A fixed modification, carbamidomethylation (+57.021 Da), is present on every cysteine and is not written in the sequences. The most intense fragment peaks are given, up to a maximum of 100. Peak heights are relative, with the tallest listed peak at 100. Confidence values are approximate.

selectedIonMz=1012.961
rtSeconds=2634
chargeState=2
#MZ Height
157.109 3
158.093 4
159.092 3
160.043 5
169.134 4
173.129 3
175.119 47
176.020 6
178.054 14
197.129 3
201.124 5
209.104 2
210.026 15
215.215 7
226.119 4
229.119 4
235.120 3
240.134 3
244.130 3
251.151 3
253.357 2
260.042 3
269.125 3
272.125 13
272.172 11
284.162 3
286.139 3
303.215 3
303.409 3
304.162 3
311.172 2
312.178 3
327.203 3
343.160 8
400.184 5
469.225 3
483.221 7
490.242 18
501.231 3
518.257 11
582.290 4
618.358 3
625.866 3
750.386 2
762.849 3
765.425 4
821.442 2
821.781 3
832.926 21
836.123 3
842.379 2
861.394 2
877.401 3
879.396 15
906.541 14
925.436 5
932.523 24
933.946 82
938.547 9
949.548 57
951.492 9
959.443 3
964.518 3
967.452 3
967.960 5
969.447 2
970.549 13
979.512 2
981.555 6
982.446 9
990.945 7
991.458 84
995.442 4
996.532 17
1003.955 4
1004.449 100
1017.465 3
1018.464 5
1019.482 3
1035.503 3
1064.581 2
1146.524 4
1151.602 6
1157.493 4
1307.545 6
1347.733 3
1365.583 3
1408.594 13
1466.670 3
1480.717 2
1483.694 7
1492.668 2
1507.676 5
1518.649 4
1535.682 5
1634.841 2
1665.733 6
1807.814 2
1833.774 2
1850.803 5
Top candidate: (carb)-DLAGTVTCERPYEWER 0.80
Measured neutral mass: 2023.907 Da
Ions assigned: p-17^2 = 1004.449; y15^2 = 933.946; y1 = 175.119; y3 = 490.242; y6 = 879.396; y10-17 = 1408.594; b2 = 272.125; b3 = 343.160; b5-18 = 483.221; y9-17 = 1307.545; y13-17 = 1665.733; int. TV = 201.124; b15 = 1850.803; b13 = 1535.682; y11-17 = 1507.676; y15-17^2 = 925.436; b4 = 400.184; y1-17 = 158.093; p-18^2 = 1003.955; b10 = 1146.524; b6-18 = 582.290; b13-17 = 1518.649; y1-18 = 157.109; y2 = 304.162; y11^2 = 762.849; y7 = 1035.503; a2 = 244.130; y14^2 = 877.401; imm(W) = 159.092; int. TV-28 = 173.129; b5 = 501.231; b15-17 = 1833.774

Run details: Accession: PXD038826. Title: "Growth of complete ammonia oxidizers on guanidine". The biological material was derived from Candidatus Nitrospira inopinata. Cells lysed in urea/thiourea, reduced with DTT, alkylated with iodoacetamide, trypsin digested, desalted on C18 ZipTips; nanoLC-MS on Q Exactive HF, Orbitrap MS 350-1550 m/z at 120,000 resolution. Proteins were cut into peptides with trypsin. Instrument: Q Exactive HF (fragmentation by HCD).